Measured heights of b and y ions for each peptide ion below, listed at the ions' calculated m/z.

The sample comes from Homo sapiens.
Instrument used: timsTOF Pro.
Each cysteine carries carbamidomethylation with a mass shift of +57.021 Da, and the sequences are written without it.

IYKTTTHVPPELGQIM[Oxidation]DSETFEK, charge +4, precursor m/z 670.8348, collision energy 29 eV
423.224 → 79 (y3)
428.190 → 100 (y7(2+))
524.271 → 65 (y4)
845.452 → 47 (b7)
855.373 → 66 (y7)
868.906 → 100 (y15(2+))
918.440 → 73 (y16(2+))
944.520 → 73 (b8)

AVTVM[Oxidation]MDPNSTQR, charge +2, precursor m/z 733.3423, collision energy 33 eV
272.160 → 68 (b3)
303.178 → 100 (y2)
371.229 → 45 (b4)
491.257 → 65 (y4)
518.264 → 79 (b5)
702.353 → 70 (y6)
764.332 → 53 (b7)
817.380 → 61 (y7)
948.420 → 38 (y8)
1095.456 → 30 (y9)
1163.507 → 38 (b11)
1194.524 → 17 (y10)
1295.572 → 20 (y11)

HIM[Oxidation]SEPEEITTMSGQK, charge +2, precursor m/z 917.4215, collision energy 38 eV
332.193 → 89 (y3)
398.186 → 95 (b3)
614.260 → 100 (b5)
752.361 → 76 (y7)
1082.482 → 9 (b9)
1220.583 → 10 (y11)

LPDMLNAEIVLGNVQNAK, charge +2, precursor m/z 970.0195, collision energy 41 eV
326.171 → 53 (b3)
332.193 → 35 (y3)
457.212 → 13 (b4)
460.251 → 30 (y4)
559.320 → 34 (y5)
570.296 → 76 (b5)
673.363 → 54 (y6)
684.339 → 58 (b6)
730.384 → 78 (y7)
755.376 → 94 (b7)
843.468 → 40 (y8)
884.418 → 44 (b8)
942.537 → 100 (y9)
997.502 → 19 (b9)
1055.621 → 39 (y10)
1096.571 → 33 (b10)
1184.663 → 33 (y11)
1209.655 → 21 (b11)
1255.700 → 28 (y12)
1369.743 → 12 (y13)
1479.788 → 22 (b14)

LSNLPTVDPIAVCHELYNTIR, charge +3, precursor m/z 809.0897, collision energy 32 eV
315.166 → 100 (b3)
428.250 → 91 (b4)
626.351 → 55 (b6)
688.343 → 68 (y11(2+))
744.885 → 39 (y12(2+))
793.411 → 69 (y13(2+))
850.925 → 84 (y14(2+))
900.459 → 87 (y15(2+))
999.509 → 99 (y17(2+))
1045.542 → 15 (y8)
1056.051 → 63 (y18(2+))
1113.073 → 64 (y19(2+))

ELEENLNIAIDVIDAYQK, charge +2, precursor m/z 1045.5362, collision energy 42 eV
275.171 → 40 (y2)
372.177 → 30 (b3)
501.219 → 57 (b4)
509.272 → 51 (y4)
615.262 → 7 (b5)
624.299 → 62 (y5)
728.346 → 100 (b6)
737.383 → 52 (y6)
836.451 → 24 (y7)
842.389 → 69 (b7)
951.478 → 34 (y8)
955.473 → 45 (b8)
1026.510 → 77 (b9)
1064.562 → 23 (y9)
1135.599 → 67 (y10)
1139.594 → 47 (b10)
1254.621 → 10 (b11)

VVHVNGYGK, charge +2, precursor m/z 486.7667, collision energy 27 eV
204.134 → 100 (y2)
336.203 → 50 (b3)
424.219 → 34 (y4)
435.271 → 42 (b4)
538.262 → 60 (y5)
606.336 → 40 (b6)
637.330 → 84 (y6)
769.399 → 43 (b7)
774.389 → 55 (y7)
873.458 → 37 (y8)

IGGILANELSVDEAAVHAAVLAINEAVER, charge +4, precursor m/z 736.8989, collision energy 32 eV
341.218 → 52 (b4)
403.230 → 42 (y3)
454.302 → 43 (b5)
474.267 → 39 (y4)
525.340 → 65 (b6)
603.310 → 62 (y5)
639.382 → 56 (b7)
717.353 → 100 (y6)
768.425 → 33 (b8)
830.437 → 22 (y7)
880.963 → 46 (b18(2+))
881.976 → 6 (y17(2+))
901.474 → 30 (y8)
939.489 → 61 (y18(2+))
966.015 → 28 (b20(2+))
1014.558 → 29 (y9)
1022.557 → 79 (b21(2+))
1032.540 → 13 (y20(2+))
1058.076 → 84 (b22(2+))
1114.618 → 60 (b23(2+))

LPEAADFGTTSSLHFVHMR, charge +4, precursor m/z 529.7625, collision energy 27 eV
271.647 → 86 (y4(2+))
306.159 → 44 (y2)
340.187 → 29 (b3)
345.181 → 69 (y5(2+))
411.224 → 24 (b4)
413.711 → 35 (y6(2+))
443.218 → 38 (y3)
482.261 → 46 (b5)
513.769 → 45 (y8(2+))
542.287 → 30 (y4)
557.285 → 70 (y9(2+))
597.288 → 34 (b6)
607.809 → 26 (y10(2+))
658.332 → 31 (y11(2+))
686.843 → 100 (y12(2+))
689.355 → 30 (y5)
744.356 → 26 (b7)
760.377 → 3 (y13(2+))
801.378 → 24 (b8)
826.414 → 17 (y6)
902.425 → 17 (b9)
939.498 → 41 (y7)
953.449 → 24 (y17(2+))
1026.530 → 37 (y8)
1113.562 → 21 (y9)
1372.679 → 32 (y12)

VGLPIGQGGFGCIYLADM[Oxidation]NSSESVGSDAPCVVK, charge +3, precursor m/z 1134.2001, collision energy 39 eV
480.318 → 46 (b5)
602.333 → 20 (y5)
665.398 → 55 (b7)
673.370 → 56 (y6)
722.420 → 43 (b8)
788.397 → 32 (y7)
841.872 → 7 (y16(2+))
875.429 → 7 (y8)
926.509 → 32 (b10)
932.451 → 90 (y9)
934.904 → 100 (y18(2+))
1031.519 → 38 (y10)
1118.551 → 23 (y11)
1143.562 → 26 (b12)
1247.594 → 62 (y12)
1256.646 → 45 (b13)
1311.580 → 54 (y24(2+))
1368.601 → 37 (y26(2+))

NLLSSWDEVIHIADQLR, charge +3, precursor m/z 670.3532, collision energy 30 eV
228.134 → 83 (b2)
341.218 → 92 (b3)
416.262 → 83 (y3)
426.738 → 42 (y7(2+))
428.250 → 52 (b4)
531.289 → 34 (y4)
602.326 → 56 (y5)
654.849 → 47 (y11(2+))
701.362 → 53 (b6)
715.410 → 19 (y6)
747.889 → 87 (y12(2+))
791.405 → 55 (y13(2+))
816.389 → 26 (b7)
834.921 → 100 (y14(2+))
852.469 → 23 (y7)
891.463 → 90 (y15(2+))
965.553 → 35 (y8)
1064.621 → 43 (y9)
1494.770 → 23 (y12)